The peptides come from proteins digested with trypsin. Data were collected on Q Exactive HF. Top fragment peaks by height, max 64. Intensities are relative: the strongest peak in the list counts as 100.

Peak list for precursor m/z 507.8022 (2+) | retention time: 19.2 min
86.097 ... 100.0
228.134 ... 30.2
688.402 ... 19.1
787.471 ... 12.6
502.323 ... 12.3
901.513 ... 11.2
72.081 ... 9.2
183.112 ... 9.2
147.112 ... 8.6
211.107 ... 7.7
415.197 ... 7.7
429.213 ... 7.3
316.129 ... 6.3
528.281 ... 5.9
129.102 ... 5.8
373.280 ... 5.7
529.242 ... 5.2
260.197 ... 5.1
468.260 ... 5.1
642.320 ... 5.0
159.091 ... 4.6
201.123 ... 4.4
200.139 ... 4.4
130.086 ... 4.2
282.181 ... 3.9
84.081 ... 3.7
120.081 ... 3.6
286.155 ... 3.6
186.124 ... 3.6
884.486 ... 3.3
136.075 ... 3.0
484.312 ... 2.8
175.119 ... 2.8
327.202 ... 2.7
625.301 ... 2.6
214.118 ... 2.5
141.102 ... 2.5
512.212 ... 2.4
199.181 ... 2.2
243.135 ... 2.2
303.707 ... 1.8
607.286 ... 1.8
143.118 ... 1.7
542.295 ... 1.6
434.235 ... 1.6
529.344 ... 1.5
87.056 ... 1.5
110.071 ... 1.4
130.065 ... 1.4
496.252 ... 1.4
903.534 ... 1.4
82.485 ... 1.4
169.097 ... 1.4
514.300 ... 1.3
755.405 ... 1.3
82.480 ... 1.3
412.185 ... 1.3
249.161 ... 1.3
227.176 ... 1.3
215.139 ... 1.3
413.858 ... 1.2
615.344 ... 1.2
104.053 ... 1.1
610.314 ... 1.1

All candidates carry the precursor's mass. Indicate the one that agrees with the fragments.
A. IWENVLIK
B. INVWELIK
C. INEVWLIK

Answer: B
b and y ion matches: 7 for A, 11 for B and 8 for C.

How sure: 99%
Matched peaks: 72.081 = imm(V); 84.081 = imm(K-NH3); 86.097 = imm(L/I); 87.056 = imm(N); 129.102 = y1-H2O; 130.086 = y1-NH3; 147.112 = y1; 159.091 = imm(W); 186.124 = internal NV-CO; 199.181 = internal LI-CO; 200.139 = a2; 211.107 = b2-NH3; 214.118 = internal NV; 215.139 = internal EL-CO; 227.176 = internal LI; 228.134 = b2; 243.135 = internal EL; 260.197 = y2; 286.155 = internal VW; 316.129 = internal WE; 327.202 = b3; 373.280 = y3; 415.197 = internal VWE; 429.213 = internal WEL; 484.312 = y4-H2O; 496.252 = b4-NH3; 502.323 = y4; 528.281 = internal VWEL; 529.242 = internal NVWE; 542.295 = internal WELI; 625.301 = b5-NH3; 642.320 = b5; 688.402 = y5; 755.405 = b6; 787.471 = y6; 884.486 = y7-NH3; 901.513 = y7